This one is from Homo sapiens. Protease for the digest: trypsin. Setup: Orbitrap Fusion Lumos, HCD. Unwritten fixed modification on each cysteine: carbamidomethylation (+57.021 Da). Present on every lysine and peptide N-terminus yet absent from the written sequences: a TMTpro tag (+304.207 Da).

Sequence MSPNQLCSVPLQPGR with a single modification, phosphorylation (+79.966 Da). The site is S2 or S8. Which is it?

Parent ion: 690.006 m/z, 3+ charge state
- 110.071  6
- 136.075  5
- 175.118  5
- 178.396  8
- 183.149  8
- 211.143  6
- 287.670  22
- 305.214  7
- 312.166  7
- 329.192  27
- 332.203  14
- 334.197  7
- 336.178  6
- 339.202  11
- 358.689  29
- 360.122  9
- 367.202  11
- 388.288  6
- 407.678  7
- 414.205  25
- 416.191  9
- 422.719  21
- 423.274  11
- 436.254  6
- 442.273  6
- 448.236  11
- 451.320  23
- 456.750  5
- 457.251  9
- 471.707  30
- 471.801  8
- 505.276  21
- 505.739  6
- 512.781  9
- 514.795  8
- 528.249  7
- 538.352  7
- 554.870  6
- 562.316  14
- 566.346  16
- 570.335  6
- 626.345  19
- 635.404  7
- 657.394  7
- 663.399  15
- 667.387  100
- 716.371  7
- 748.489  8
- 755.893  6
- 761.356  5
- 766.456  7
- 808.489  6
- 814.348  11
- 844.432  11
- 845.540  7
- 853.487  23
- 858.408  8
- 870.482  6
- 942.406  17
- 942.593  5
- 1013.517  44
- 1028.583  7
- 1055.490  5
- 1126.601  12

For y(8) at 853.487, b(5) at 942.406 and y(9) at 1013.517, S2 gives a match and placement on S8 gives none. The modification is placed on S2, which gives MS[+79.9663]PNQLCSVPLQPGR.

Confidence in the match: secure
Interpreted peaks: {"y(6)": 667.39, "y(9)": 1013.52, "y(3)": 329.19, "y(8)": 853.49, "b(2)-H3PO4": 505.28, "b(5)": 942.41, "y(10)": 1126.60, "b(4)": 814.35, "b(5)-H3PO4": 844.43, "internal PLQ": 339.20, "y(4)": 457.25, "internal PL-CO": 183.15, "y(7)": 766.46, "y(3)-NH3": 312.17, "b(4)-H3PO4": 716.37, "y(6)++": 334.20, "cleaved tag": 305.21, "internal PL": 211.14, "b(1)": 436.25, "y(5)": 570.34, "b(6)": 1055.49, "y(1)": 175.12}